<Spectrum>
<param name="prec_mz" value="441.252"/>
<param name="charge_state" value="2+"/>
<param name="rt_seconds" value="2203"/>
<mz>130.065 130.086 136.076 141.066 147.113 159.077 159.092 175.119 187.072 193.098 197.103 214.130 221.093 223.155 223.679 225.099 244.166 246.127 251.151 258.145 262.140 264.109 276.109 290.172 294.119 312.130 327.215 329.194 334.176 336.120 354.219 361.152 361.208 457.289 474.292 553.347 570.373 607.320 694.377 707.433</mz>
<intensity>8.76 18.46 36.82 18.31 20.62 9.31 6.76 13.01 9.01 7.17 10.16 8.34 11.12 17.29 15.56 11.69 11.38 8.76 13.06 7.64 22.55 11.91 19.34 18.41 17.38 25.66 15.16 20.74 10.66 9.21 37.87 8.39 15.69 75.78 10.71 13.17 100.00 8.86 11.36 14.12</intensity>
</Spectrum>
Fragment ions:
- 147.113: y1
- 244.166: y2
- 457.289: y4
- 570.373: y5
- 707.433: y6
- 354.219: y6++
- 312.130: b3
- 130.086: y1-NH3
- 553.347: y5-NH3
- 294.119: b3-H2O
- 197.103: int. SH-CO
- 214.130: int. GR
- 223.155: int. HL-CO
- 225.099: int. SH
- 251.151: int. HL
- 327.215: int. LGR
Peptide: SSHLGRPK [0.99]
Elemental formula: C37H64N14O11
Theoretical neutral mass: 880.4879 Da
Share of listed intensity explained: 56%
Order not shown by the fragments: G5-R6

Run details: Sample origin: Cajanus cajan. Leaf proteomes of pod borer susceptible Cajanus cajan and resistant wild relative Cajanus platycarpus are compared after Helicoverpa armigera herbivory. The design likely includes control and herbivore-fed leaves at time points such as 96 h. Digestion: trypsin. MS/MS acquired on Q Exactive HF.